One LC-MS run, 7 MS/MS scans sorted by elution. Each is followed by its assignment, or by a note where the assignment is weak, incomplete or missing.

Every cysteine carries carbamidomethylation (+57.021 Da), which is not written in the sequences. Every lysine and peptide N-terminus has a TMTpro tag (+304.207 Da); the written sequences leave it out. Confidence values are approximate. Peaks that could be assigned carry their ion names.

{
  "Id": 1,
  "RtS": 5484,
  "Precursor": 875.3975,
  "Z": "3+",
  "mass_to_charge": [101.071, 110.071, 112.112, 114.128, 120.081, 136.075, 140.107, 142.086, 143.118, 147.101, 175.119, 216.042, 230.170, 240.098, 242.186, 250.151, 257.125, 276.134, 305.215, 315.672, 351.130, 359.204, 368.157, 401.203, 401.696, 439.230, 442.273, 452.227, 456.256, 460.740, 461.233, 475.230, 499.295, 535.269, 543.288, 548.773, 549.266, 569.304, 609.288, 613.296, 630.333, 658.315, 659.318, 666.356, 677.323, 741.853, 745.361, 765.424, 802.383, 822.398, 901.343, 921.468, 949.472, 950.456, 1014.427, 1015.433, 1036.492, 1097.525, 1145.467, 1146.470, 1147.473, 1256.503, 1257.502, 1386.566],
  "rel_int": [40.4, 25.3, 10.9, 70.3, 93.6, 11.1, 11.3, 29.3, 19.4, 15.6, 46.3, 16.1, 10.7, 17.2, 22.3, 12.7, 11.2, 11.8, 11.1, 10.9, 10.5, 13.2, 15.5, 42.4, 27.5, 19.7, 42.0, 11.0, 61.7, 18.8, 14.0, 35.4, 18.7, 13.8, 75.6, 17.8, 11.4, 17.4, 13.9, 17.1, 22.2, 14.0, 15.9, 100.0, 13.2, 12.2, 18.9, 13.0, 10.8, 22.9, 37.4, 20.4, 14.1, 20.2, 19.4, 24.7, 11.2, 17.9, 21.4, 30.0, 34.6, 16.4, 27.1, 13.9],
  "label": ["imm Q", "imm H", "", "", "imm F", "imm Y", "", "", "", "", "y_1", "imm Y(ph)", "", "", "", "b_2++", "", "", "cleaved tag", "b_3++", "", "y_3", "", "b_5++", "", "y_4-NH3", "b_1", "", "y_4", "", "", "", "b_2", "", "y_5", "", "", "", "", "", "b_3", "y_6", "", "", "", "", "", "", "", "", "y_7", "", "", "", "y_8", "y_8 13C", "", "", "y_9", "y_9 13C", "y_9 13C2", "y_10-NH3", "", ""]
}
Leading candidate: HGMNGFFQQQMIY[+79.9663]DSPPSR, probability 99%
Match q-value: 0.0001; Organism: Homo sapiens

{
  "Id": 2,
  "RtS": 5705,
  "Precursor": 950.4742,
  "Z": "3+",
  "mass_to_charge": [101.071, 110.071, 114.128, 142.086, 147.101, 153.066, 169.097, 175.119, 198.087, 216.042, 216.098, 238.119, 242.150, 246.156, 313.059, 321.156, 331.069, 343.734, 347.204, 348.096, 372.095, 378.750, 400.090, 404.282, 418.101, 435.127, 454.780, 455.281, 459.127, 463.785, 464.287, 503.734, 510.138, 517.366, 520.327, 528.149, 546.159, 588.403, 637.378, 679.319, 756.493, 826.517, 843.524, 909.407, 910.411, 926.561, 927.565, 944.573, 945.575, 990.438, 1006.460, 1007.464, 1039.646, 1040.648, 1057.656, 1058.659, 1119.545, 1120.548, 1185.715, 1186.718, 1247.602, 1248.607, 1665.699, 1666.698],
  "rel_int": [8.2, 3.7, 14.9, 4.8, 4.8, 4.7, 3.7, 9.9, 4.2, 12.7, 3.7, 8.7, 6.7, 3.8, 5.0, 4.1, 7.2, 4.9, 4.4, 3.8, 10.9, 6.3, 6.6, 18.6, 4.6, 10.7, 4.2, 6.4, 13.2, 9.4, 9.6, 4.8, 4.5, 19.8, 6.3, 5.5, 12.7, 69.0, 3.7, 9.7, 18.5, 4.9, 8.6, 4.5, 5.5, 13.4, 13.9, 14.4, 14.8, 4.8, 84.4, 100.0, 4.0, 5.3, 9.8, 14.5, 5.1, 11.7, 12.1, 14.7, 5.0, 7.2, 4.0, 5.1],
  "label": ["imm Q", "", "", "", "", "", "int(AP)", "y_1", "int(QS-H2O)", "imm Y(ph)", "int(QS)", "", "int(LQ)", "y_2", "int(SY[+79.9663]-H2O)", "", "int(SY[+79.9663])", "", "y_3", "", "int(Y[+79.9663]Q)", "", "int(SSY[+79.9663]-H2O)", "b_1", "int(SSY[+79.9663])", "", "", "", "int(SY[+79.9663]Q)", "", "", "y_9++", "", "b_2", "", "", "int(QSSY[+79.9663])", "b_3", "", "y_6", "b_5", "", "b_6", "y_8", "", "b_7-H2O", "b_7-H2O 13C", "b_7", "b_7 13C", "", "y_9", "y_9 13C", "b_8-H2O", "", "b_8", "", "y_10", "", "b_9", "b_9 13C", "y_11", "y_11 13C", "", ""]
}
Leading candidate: VLAPASTLQSSY[+79.9663]QIPTENSMTAR, probability 85%; alternatively VLAPASTLQSS[+79.9663]YQIPTENSMTAR, probability 10%; alternatively VLAPASTLQS[+79.9663]SYQIPTENSMTAR, probability 5%
The peaks do not settle the modification site.
Organism: Homo sapiens

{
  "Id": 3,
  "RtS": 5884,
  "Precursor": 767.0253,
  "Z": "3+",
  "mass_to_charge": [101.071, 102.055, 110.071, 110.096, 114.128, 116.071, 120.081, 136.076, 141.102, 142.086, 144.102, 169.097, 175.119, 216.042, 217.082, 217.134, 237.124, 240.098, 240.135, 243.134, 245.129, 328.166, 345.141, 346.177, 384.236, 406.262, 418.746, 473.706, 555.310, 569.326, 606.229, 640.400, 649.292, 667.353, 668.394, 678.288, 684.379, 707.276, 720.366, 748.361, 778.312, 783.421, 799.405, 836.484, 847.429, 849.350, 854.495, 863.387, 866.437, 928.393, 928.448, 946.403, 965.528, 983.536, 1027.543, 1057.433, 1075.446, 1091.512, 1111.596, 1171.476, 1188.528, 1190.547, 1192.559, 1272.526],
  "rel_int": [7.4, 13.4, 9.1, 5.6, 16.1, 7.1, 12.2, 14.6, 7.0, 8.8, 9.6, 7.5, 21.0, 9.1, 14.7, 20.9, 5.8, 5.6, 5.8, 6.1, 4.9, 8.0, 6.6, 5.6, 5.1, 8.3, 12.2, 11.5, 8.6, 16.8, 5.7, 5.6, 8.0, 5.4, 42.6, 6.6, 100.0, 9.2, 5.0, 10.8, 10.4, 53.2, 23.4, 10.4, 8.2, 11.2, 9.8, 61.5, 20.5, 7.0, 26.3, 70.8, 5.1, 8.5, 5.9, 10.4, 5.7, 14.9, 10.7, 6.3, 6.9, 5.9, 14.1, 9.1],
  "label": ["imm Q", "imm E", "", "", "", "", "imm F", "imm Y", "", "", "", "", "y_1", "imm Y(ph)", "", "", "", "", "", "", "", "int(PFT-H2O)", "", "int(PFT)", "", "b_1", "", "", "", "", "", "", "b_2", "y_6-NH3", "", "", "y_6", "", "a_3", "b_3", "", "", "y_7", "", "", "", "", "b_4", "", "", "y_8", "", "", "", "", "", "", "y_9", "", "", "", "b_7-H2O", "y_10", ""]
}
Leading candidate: TY[+79.9663]VDPFTYEDPNQAVR, probability 50%; alternatively TYVDPFTY[+79.9663]EDPNQAVR, probability 40%; alternatively TYVDPFT[+79.9663]YEDPNQAVR, probability 5%
The peaks do not settle the modification site.
Organism: Homo sapiens

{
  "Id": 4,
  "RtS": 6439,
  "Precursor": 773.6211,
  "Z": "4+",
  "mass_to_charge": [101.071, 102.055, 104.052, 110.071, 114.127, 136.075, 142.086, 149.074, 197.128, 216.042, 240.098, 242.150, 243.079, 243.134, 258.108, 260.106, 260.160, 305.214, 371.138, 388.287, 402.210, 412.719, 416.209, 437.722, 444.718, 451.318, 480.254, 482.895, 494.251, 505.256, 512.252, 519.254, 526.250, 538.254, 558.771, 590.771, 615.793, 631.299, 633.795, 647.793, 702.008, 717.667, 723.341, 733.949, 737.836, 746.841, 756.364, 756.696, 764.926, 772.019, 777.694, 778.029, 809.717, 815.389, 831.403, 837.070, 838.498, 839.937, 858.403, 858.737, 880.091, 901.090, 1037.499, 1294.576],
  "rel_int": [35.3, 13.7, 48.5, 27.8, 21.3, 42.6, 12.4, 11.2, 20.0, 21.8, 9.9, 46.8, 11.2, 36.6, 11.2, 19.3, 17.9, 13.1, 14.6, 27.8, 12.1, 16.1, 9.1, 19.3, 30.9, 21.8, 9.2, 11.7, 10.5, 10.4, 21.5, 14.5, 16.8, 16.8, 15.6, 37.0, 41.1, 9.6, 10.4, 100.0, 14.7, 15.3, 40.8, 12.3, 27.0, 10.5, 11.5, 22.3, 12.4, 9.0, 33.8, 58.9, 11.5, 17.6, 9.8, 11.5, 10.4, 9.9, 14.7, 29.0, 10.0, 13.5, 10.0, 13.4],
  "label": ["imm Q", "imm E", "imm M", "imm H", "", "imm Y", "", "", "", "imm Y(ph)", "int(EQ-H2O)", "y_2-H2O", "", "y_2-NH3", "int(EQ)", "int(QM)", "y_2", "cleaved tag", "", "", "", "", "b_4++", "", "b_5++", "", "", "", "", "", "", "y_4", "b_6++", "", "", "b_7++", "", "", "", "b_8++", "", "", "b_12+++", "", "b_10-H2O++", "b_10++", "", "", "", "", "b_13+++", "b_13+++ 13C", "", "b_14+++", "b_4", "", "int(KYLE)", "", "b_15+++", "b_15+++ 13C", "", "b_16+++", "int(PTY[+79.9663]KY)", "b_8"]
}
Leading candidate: M[+15.9949]QNHGYENPTY[+79.9663]KYLEQMQI, probability 55%; alternatively M[+15.9949]QNHGYENPTYKY[+79.9663]LEQMQI, probability 40%
The peaks do not settle the modification site.
Organism: Homo sapiens

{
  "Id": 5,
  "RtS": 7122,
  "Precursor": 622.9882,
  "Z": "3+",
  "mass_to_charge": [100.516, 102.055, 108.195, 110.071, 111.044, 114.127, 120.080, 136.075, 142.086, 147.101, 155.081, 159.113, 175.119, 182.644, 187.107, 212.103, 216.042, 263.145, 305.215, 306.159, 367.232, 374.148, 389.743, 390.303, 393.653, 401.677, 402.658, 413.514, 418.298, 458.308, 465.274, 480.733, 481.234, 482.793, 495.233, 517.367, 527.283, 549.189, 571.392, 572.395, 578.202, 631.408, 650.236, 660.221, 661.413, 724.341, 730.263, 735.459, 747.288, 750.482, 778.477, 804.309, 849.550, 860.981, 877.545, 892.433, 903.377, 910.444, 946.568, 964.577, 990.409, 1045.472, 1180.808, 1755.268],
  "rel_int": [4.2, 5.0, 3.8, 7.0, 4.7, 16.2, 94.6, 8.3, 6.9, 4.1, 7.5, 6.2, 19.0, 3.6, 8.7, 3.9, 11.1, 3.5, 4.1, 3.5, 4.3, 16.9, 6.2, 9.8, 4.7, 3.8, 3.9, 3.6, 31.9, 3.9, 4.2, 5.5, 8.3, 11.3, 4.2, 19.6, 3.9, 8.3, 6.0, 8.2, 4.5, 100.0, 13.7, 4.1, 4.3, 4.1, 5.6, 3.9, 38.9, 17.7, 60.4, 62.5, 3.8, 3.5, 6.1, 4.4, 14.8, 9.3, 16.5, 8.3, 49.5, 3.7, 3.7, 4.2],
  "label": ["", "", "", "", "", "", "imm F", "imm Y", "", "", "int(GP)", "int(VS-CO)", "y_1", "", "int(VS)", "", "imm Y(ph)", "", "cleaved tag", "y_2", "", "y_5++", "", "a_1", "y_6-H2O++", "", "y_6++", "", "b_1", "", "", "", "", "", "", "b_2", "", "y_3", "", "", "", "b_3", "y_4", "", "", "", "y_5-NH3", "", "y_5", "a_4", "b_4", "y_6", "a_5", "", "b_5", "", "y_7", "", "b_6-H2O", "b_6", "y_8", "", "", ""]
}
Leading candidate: IVNFVSVGPTY[+79.9663]MR, probability 99%
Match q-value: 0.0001; Organism: Homo sapiens

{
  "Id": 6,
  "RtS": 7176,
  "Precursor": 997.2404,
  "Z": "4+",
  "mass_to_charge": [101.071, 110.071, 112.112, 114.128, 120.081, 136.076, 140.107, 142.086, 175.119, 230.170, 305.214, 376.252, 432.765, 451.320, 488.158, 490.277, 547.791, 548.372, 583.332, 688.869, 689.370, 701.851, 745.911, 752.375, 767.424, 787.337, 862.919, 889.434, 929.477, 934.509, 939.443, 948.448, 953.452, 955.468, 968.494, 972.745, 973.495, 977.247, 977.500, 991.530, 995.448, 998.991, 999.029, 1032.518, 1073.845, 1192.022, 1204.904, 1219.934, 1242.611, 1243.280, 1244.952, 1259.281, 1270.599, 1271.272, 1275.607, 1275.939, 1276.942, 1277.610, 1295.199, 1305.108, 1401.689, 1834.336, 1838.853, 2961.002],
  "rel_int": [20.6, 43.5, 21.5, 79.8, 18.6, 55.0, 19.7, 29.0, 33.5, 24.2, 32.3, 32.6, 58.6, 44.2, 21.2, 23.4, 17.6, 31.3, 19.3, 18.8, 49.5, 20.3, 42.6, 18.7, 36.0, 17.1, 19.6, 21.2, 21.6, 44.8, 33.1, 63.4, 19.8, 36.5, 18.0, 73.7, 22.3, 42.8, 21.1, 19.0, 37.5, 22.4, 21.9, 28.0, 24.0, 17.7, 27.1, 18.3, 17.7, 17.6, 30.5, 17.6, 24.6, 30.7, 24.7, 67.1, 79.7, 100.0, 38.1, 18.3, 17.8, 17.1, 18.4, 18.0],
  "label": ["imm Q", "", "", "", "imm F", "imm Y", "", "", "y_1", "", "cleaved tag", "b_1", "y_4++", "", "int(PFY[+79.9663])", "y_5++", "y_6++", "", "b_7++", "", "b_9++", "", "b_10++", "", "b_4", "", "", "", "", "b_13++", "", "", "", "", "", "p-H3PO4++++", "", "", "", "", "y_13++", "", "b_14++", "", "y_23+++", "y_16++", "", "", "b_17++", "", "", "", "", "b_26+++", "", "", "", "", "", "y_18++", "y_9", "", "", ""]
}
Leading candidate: AIYDIERPDLITYEPFY[+79.9663]TSGYDDKQER, probability 95%
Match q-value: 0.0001; Organism: Homo sapiens

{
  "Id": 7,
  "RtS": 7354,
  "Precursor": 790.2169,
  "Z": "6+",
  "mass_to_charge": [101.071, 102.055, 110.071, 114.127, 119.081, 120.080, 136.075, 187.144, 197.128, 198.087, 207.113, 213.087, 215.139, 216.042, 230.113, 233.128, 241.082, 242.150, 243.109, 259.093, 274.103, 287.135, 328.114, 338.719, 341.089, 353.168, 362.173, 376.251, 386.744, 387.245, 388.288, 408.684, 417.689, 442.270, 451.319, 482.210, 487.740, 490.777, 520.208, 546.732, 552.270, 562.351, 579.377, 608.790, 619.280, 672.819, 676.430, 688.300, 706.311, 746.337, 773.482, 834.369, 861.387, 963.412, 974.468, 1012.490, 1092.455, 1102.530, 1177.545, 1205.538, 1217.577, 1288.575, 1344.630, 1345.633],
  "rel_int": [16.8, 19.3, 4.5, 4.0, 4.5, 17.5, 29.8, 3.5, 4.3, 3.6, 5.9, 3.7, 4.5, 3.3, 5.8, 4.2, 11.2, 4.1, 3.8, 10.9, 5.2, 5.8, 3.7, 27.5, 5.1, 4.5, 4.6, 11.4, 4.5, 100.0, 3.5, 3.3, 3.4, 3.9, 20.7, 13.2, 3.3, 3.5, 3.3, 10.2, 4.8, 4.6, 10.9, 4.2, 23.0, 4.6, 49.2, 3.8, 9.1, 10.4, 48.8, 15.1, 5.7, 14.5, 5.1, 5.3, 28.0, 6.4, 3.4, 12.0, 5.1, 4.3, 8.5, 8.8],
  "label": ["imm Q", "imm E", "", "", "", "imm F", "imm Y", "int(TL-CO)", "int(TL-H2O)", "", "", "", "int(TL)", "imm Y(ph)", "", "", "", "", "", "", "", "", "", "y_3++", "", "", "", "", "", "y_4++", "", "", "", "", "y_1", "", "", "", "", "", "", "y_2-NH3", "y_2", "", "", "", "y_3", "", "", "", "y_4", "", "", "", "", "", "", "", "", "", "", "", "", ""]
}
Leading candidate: FLSTY[+79.9663]DGAETLCLEDIYTENVLEVWADVGM[+15.9949]AGPPQK, probability 50%

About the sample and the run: Organism: Homo sapiens. Tryptic peptides TMT-labelled and pooled; phosphotyrosine immunoprecipitation (4G10, PT66) then Fe-NTA cleanup; C18 capillary nanoLC, DDA on Orbitrap Exploris 480; crude total peptides run on Q Exactive Plus for channel normalisation. Protease used: trypsin. The instrument in this experiment was Orbitrap Exploris 480; ions were fragmented by HCD.